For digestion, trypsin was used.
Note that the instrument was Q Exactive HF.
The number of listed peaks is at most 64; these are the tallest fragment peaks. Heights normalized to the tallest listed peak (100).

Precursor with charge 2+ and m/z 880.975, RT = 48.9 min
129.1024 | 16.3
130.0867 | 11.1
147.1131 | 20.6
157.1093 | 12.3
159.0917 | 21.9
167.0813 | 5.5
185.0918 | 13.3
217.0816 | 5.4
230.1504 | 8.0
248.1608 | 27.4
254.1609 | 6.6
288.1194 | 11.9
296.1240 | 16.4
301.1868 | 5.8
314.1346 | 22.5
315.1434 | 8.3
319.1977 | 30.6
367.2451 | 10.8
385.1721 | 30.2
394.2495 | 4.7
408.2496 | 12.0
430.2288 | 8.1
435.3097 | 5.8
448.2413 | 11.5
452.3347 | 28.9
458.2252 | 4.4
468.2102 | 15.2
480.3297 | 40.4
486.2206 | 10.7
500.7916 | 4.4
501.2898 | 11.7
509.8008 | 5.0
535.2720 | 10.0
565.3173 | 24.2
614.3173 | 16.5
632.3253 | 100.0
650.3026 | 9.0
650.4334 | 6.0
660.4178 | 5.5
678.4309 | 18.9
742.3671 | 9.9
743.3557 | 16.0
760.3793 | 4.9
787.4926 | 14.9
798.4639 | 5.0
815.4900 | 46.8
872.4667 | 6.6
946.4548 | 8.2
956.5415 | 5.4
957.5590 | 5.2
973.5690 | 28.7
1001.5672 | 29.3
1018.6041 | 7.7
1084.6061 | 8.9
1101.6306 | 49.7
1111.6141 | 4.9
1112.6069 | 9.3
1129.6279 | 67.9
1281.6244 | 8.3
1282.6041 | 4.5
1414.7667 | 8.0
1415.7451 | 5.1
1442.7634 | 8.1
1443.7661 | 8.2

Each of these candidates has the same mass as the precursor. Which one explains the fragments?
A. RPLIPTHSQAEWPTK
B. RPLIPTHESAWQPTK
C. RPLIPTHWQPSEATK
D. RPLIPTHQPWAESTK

Choice C, RPLIPTHWQPSEATK. The number of matched b and y ions is 11 for A, 10 for B, 20 for C and 11 for D.

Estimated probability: 99%
Fragment annotation:
y1 147.1131
y2 248.1608
y3 319.1977
y4 448.2413
y5 535.2720
y6 632.3253
y7 760.3793
y8 946.4548
y11 1281.6244
b2 254.1609
b3 367.2451
b4 480.3297
b6 678.4309
b7 815.4900
b7^2 408.2496
b8 1001.5672
b8^2 501.2898
b9 1129.6279
b9^2 565.3173
b12 1442.7634
y1-H2O 129.1024
y1-NH3 130.0867
y2-H2O 230.1504
y3-H2O 301.1868
y4-H2O 430.2288
y6-H2O 614.3173
y7-H2O 742.3671
y7-NH3 743.3557
b6-H2O 660.4178
b7-NH3 798.4639
b9-H2O 1111.6141
b9-NH3 1112.6069
a4 452.3347
a6 650.4334
a7 787.4926
a8 973.5690
a9 1101.6306
a12 1414.7667
precursor-NH3^2 872.4667
internal PS-H2O 167.0813
internal PS 185.0918
internal SE 217.0816
internal SEA 288.1194
internal PSE-H2O 296.1240
internal PSE 314.1346
internal WQ 315.1434
internal PSEA 385.1721
internal PSEAT 486.2206
internal PTHWQ 650.3026
imm(W) 159.0917
b12 isotope 1443.7661